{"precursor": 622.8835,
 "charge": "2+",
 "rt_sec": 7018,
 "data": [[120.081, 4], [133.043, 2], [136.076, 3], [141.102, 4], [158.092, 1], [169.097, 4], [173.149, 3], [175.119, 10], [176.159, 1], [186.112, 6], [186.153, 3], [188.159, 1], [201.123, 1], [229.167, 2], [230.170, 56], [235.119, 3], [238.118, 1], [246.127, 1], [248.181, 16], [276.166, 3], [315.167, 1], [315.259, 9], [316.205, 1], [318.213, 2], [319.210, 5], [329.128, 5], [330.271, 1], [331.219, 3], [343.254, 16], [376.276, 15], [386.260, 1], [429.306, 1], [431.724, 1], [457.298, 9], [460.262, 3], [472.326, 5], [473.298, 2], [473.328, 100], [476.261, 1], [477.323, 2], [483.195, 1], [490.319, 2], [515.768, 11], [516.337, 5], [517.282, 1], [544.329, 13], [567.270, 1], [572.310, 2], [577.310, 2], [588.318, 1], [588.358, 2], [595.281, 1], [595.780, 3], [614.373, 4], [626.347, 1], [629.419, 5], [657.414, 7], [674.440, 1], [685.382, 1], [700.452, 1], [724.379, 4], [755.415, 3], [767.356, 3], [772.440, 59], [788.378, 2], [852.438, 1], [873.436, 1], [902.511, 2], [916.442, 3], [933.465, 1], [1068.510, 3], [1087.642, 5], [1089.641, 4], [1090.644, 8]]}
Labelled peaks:
- 376.28: y1
- 473.33: y2
- 588.36: y3
- 902.51: y6
- 343.25: b1
- 457.30: b2
- 544.33: b3
- 657.41: b4
- 772.44: b5
- 755.42: b5-NH3
- 315.26: a1
- 429.31: a2
- 516.34: a3
- 629.42: a4
- 614.37: precursor-NH3++
- 201.12: int SI
- 315.17: int NSI
- 230.17: cleaved tag
Proposed peptide: [TMT6plex]-LNSIDPK[TMT6plex]
Reliability: confident
Other possibilities: none
Error: -1.4 ppm
Share of listed intensity explained: 65%
Bond coverage: 6 of 6
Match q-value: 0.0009
Protein: Collagen alpha-6(VI) chain (COL6A6, A6NMZ7)
Protein positions: 2185-2191
Protein's organism: Homo sapiens
Neutral mass: 1243.752 Da
Residues whose order the peaks leave open: none

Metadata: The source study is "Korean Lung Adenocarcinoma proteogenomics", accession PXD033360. The sample derives from Homo sapiens. Conditions of this sample: material: lung tissue; clinical group: never-smoker lung adenocarcinoma without EGFR or ALK alteration; extract: tryptic peptides, high-pH reversed-phase fraction, global proteome; fraction: 5. The enzyme used for digestion was trypsin. The peptide ions were fragmented by HCD; the mass spectrometer was Q Exactive.